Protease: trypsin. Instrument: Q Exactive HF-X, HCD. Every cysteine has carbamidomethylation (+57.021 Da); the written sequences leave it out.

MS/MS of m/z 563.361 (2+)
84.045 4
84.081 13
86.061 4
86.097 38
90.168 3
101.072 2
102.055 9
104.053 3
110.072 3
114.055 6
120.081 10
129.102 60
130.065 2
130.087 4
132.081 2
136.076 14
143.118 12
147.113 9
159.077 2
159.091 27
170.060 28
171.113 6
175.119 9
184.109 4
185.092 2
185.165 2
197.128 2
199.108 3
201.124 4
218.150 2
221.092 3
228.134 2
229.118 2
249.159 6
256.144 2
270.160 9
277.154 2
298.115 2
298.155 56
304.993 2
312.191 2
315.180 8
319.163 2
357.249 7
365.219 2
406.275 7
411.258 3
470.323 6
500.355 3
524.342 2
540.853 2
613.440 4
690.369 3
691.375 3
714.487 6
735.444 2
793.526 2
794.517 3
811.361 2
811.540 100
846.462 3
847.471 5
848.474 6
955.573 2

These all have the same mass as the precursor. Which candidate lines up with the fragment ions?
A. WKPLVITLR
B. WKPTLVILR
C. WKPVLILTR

Option B.

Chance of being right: 0.99
Ion assignments: 84.081 Imm-K-NH3, 86.097 Imm-L/I, 159.091 Imm-W, 171.113 internal PT-CO, 175.119 y1, 199.108 internal PT, 298.155 b2-NH3, 312.191 internal PTL, 315.180 b2, 406.275 y7(2+), 411.258 internal PTLV, 470.323 y8(2+), 500.355 y4, 524.342 internal PTLVI, 613.440 y5, 714.487 y6, 793.526 y7-H2O, 794.517 y7-NH3, 811.540 y7